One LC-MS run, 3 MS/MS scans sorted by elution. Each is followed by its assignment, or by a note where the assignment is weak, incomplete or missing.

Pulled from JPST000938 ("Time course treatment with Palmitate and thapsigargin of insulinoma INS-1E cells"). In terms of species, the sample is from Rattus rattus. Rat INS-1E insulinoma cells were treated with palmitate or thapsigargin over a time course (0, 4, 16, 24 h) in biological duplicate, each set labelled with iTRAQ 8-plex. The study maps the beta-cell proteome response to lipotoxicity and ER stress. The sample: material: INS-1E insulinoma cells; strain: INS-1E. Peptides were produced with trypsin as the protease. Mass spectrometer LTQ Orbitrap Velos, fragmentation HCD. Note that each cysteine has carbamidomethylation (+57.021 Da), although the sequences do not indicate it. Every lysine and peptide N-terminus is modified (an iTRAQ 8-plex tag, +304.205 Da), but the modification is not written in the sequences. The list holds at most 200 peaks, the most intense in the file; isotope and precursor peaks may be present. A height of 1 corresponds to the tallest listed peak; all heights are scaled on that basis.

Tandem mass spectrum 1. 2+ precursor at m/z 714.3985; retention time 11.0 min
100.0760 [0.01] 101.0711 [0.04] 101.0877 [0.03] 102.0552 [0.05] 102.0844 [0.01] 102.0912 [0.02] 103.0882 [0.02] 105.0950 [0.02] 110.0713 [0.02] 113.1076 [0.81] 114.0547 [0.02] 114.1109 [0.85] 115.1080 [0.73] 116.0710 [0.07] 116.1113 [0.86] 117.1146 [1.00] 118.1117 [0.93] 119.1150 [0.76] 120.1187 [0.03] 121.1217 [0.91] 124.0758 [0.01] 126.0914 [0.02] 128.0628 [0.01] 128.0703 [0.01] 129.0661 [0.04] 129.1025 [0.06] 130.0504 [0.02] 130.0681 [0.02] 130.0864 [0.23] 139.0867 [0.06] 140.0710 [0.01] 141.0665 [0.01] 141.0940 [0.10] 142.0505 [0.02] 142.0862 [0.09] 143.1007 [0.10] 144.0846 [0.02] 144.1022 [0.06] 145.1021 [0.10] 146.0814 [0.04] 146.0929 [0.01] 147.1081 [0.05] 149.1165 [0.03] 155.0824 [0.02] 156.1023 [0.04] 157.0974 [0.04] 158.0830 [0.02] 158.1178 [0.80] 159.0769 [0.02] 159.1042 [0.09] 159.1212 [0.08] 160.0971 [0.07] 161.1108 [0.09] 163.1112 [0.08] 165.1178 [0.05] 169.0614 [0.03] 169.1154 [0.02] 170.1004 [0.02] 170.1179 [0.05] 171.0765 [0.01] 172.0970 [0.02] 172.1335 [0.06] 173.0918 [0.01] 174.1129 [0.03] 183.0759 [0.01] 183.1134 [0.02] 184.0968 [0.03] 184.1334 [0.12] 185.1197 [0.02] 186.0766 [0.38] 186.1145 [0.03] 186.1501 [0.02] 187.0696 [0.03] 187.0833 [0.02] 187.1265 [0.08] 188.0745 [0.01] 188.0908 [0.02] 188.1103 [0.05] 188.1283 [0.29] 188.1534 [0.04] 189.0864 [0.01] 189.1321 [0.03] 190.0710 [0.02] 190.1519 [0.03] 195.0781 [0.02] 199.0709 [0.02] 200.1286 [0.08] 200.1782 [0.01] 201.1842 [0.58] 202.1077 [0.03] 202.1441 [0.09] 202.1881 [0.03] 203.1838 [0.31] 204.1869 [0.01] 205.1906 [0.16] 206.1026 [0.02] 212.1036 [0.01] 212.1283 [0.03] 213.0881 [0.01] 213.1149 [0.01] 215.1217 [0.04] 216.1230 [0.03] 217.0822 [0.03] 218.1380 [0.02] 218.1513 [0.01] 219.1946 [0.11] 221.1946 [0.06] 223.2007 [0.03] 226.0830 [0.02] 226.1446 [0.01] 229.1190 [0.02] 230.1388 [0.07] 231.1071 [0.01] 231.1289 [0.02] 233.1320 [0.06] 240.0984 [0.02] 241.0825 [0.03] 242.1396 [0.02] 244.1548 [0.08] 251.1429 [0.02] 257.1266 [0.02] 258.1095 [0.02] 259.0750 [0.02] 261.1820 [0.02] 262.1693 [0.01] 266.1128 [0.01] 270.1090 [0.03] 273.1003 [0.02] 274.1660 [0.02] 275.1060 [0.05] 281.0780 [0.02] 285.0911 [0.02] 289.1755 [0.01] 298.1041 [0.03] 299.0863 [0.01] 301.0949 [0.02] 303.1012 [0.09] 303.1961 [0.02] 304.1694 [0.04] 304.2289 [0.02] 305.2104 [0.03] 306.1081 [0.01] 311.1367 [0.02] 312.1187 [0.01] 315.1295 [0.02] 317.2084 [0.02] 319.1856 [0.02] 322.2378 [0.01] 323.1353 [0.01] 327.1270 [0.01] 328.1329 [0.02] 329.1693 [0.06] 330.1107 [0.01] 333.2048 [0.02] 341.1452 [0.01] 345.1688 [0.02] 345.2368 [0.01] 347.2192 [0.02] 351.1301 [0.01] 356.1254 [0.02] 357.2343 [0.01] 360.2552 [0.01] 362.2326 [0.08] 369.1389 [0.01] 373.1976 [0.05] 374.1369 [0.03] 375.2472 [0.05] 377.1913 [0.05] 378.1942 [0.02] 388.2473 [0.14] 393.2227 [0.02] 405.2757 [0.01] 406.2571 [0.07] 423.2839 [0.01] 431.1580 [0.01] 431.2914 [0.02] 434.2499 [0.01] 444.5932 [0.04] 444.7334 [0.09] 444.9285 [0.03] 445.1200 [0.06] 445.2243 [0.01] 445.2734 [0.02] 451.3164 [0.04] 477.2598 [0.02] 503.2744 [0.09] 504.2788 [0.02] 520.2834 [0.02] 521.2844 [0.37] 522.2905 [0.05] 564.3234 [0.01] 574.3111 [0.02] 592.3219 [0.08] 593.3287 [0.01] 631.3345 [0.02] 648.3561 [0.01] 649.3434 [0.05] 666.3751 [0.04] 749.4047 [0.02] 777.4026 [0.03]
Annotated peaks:
  451.3164 y(1)
  406.2571 b(1)
  521.2844 b(2)
  592.3219 b(3)
  649.3434 b(4)
  777.4026 b(5)
  503.2744 b(2)-H2O
  574.3111 b(3)-H2O
  631.3345 b(4)-H2O
  564.3234 a(3)
  749.4047 a(5)
  101.0711 immonium Q
  102.0552 immonium E
  305.2104 intact tag
  113.1076 reporter ion
  114.1109 reporter ion
  115.1080 reporter ion
  116.1113 reporter ion
  117.1146 reporter ion
  118.1117 reporter ion
  119.1150 reporter ion
  120.1187 reporter ion
  121.1217 reporter ion
  504.2788 b(2)-H2O isotope
  522.2905 b(2) isotope
  593.3287 b(3) isotope
Peptide candidates:
- TDAGQEAK (0.90)
Modifications: only the fixed ones; Molecular formula: C46[13C]14H102N16[15N]2O21; Calculated mass: 1426.7877 Da; Bonds covered: 6 of 7; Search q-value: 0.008; Neutral mass: 1426.782 Da

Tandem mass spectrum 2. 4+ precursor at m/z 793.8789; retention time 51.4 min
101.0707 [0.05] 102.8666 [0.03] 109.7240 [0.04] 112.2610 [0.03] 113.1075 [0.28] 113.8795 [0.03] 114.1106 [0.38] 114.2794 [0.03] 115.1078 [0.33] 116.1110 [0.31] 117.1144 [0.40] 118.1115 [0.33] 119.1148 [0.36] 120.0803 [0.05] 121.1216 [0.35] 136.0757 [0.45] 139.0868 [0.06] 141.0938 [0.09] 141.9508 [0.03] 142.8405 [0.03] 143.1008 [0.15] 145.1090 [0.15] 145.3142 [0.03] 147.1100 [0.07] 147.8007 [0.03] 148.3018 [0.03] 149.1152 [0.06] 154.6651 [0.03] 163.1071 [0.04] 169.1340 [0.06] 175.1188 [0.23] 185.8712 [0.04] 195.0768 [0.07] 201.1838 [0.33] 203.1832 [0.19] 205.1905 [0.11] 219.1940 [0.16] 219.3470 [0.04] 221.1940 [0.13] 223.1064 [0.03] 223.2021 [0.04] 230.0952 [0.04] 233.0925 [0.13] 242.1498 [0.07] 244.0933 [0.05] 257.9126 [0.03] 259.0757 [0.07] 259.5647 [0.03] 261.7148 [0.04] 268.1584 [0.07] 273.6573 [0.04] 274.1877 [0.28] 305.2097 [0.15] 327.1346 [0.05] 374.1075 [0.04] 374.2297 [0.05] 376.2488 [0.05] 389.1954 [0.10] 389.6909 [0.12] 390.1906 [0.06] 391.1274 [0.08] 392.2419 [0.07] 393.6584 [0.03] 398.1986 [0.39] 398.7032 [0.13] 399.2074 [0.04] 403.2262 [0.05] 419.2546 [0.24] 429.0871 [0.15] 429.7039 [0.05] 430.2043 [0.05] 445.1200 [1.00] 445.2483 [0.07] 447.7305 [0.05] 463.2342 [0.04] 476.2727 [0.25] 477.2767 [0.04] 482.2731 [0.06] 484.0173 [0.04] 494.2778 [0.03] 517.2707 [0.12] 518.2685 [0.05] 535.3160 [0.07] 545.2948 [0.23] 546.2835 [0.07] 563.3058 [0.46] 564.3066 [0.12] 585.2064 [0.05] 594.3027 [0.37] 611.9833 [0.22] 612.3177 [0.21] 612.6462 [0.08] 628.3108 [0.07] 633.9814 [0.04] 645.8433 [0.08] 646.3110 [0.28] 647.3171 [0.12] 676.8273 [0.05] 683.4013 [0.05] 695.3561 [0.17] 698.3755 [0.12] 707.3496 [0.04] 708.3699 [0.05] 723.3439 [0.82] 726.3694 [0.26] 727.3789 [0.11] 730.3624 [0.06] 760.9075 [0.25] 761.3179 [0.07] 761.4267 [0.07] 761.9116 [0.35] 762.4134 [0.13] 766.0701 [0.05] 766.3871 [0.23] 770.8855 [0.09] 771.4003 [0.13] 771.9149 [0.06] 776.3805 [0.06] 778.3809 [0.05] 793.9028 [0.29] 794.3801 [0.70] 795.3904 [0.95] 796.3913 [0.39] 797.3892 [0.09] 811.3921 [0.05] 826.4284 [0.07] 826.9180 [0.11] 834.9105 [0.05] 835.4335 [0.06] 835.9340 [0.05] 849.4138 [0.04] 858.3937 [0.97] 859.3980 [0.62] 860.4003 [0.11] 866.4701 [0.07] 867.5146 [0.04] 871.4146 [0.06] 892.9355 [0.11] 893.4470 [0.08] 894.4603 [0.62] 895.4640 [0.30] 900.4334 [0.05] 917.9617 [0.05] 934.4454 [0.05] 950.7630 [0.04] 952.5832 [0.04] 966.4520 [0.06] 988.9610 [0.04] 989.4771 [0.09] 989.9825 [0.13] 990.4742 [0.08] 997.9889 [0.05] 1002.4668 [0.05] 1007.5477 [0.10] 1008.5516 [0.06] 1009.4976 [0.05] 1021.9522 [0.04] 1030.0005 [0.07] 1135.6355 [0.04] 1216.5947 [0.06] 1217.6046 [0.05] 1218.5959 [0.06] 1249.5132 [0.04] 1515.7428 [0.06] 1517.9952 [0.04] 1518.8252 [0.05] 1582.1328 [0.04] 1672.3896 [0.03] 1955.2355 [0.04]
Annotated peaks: none made
Peptide candidates: no confident match
Neutral mass: 3171.486 Da

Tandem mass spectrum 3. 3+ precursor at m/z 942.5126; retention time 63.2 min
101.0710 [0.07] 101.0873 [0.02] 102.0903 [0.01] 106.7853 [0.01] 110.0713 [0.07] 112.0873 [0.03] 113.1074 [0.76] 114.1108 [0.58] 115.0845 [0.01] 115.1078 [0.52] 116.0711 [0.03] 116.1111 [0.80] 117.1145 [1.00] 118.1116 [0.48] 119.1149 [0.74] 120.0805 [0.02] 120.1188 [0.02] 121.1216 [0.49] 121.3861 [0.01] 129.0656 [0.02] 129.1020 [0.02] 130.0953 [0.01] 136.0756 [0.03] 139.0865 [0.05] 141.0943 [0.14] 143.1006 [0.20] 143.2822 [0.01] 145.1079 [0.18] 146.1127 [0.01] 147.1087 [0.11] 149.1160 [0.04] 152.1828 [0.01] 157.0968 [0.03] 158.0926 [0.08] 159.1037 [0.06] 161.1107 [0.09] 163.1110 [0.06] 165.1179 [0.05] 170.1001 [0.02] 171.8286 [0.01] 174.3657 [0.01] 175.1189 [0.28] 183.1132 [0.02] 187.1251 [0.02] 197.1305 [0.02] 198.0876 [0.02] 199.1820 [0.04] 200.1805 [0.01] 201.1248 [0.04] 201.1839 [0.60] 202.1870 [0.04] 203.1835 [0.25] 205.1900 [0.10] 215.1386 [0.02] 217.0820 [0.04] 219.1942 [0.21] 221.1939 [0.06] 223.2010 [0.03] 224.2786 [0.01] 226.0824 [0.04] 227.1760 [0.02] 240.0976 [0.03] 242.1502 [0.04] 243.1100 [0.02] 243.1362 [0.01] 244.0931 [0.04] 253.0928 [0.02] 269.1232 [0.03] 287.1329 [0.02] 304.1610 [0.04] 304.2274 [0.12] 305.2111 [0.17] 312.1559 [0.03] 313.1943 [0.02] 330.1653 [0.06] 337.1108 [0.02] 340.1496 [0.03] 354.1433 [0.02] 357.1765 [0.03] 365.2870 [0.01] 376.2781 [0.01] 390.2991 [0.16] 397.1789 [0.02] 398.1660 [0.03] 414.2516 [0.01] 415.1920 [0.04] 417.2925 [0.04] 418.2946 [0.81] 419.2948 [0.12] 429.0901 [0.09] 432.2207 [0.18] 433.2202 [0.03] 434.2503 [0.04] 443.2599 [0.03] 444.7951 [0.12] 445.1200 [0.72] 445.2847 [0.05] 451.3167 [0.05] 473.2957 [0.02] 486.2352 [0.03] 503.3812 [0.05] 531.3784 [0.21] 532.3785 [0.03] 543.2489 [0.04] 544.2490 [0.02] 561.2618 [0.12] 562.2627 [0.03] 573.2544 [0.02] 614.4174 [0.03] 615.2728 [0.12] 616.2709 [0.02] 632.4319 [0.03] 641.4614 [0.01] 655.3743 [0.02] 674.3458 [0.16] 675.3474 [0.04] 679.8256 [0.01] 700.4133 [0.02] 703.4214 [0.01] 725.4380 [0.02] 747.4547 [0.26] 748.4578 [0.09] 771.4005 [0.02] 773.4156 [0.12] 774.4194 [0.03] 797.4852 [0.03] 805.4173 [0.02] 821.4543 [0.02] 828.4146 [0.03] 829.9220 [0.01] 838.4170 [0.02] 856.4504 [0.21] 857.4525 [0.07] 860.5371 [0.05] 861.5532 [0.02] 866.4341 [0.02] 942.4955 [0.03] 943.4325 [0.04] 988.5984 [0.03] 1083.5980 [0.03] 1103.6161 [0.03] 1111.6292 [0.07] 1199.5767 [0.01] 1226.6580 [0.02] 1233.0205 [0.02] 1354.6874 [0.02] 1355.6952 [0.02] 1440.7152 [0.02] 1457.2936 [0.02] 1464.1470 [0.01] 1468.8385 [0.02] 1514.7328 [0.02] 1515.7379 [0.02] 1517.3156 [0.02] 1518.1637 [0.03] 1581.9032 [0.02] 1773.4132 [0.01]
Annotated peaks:
  175.1189 y(1)
  304.1610 y(2)
  432.2207 y(3)
  561.2618 y(4)
  674.3458 y(5)
  773.4156 y(6)
  418.2946 b(1)
  531.3784 b(2)
  632.4319 b(3)
  747.4547 b(4)
  860.5371 b(5)
  988.5984 b(6)
  1103.6161 b(7)
  158.0926 y(1)-NH3
  287.1329 y(2)-NH3
  415.1920 y(3)-NH3
  543.2489 y(4)-H2O
  856.4504 y(7)-CH4SO
  614.4174 b(3)-H2O
  390.2991 a(1)
  503.3812 a(2)
  312.1559 internal-ITD-H2O
  330.1653 internal-ITD
  357.1765 internal-DLQ
  101.0710 immonium Q
  112.0873 immonium R-NH3
  305.2111 intact tag
  113.1074 reporter ion
  114.1108 reporter ion
  115.1078 reporter ion
  116.1111 reporter ion
  117.1145 reporter ion
  118.1116 reporter ion
  119.1149 reporter ion
  120.1188 reporter ion
  121.1216 reporter ion
  419.2948 b(1) isotope
  433.2202 y(3) isotope
  532.3785 b(2) isotope
  544.2490 y(4)-H2O isotope
  562.2627 y(4) isotope
  675.3474 y(5) isotope
  748.4578 b(4) isotope
  774.4194 y(6) isotope
  857.4525 y(7)-CH4SO isotope
  861.5532 b(5) isotope
Peptide candidates:
- LITDLQDQNQKM[Oxidation]VLEQER (0.99)
Modifications: oxidation on M12; Molecular formula: C106[13C]14H205N33[15N]2O40S; Calculated mass: 2824.5214 Da; Bonds covered: 13 of 17; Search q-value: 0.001; Neutral mass: 2824.516 Da